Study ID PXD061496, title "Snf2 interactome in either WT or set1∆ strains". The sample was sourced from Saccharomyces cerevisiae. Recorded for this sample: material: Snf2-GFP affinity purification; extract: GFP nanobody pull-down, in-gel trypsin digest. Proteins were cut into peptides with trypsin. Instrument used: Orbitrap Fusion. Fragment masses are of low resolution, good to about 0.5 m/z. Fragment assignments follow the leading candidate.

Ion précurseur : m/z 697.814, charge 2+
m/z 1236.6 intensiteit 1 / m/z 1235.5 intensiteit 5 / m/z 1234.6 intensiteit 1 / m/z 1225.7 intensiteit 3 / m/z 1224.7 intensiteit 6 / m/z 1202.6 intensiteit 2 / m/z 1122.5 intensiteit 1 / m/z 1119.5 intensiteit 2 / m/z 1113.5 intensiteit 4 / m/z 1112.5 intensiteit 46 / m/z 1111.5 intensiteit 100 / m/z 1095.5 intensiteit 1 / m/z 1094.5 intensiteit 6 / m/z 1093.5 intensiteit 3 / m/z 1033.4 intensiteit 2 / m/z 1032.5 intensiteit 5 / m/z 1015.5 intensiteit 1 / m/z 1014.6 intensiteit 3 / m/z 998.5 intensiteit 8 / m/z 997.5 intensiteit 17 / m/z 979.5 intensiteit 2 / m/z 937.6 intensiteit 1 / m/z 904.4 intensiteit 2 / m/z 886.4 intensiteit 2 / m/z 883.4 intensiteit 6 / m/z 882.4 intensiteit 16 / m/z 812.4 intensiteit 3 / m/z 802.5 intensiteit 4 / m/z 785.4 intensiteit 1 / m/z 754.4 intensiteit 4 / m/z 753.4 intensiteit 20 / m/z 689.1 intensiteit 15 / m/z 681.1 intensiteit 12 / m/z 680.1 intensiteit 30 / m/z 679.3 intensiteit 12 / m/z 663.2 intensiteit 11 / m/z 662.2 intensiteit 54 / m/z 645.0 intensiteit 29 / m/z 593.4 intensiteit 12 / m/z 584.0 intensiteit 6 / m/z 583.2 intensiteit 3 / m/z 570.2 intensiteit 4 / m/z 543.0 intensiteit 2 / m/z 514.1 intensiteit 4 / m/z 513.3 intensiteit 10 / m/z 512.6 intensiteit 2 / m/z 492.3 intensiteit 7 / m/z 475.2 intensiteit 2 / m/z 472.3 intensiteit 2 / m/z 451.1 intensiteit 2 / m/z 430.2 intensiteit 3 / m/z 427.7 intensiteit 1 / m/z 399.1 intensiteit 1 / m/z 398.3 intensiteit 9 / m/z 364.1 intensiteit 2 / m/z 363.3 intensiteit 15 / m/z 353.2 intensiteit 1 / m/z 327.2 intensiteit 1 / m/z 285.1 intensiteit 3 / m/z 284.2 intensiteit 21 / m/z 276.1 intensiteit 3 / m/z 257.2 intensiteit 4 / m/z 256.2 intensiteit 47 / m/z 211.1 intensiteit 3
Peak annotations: a2 256.2, y2 276.1, b2 284.2, y3 363.3, y3 isotope 364.1, b3 398.3, b3 isotope 399.1, y4 492.3, b4 513.3, b4 isotope 514.1, y5 593.4, p-H2O++ 689.1, y6 753.4, y6 isotope 754.4, b6 802.5, y7 882.4, y7 isotope 883.4, b7-NH3 886.4, y8 997.5, y8 isotope 998.5, b8-H2O 1014.6, b8 1032.5, b8 isotope 1033.4, y9-H2O 1093.5, y9-NH3 1094.5, y9-NH3 isotope 1095.5, y9 1111.5, y9 isotope 1112.5, b9 1119.5, b10-H2O 1202.6, y10 1224.7, y10 isotope 1225.7
Top hit: (+57.02)-LLNDEC(+57.02)TESTR
Certainty: 0.75
Lower-ranked matches: another sequence or form, probability 0.25
Measured neutral mass: 1393.613 Da